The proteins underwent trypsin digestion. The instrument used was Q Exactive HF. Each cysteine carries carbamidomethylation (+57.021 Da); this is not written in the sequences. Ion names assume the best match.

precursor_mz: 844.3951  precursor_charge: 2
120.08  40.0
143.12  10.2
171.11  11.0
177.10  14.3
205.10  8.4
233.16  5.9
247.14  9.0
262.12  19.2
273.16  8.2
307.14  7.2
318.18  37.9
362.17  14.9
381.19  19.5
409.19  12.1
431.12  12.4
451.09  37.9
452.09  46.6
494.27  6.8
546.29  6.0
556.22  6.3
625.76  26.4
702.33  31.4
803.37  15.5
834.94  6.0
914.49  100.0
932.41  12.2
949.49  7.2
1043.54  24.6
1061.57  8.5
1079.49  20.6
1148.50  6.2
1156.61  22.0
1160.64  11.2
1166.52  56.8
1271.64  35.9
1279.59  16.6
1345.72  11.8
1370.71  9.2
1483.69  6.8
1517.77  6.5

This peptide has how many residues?
Peptide length = 15 residues.

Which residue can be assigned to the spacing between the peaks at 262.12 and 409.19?
The residue mass of phenylalanine (F) is 147.07, which matches the gap of 147.07.

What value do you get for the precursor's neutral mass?
Multiplying (m/z − 1.00728) by 2 gives a neutral mass of 1686.776 Da.

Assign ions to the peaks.
y6: 702.33
y7 +T: 803.37
y8 +E: 932.41
y9 +F: 1079.49
y10 +S: 1166.52
y11 +I: 1279.59
y13 +GF: 1483.69
b2 +GF: 205.10
b3 +G: 262.12
b4 +F: 409.19
y10-H2O: 1148.50
a2: 177.10
a4: 381.19
int GFI: 318.18
int PEEAE: 556.22
immonium F: 120.08

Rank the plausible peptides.
GFGFISFETPEEAEK 99%

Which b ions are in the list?
b2, b3 and b4.

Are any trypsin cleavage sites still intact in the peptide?
The peptide contains none.

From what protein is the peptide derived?
Polyadenylate-binding protein (LOC116287372, A0A6P8H2S9, Actinia tenebrosa), residues 234 to 248.

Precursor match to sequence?
From the calculated m/z, 844.3961, an error of -1.2 ppm follows.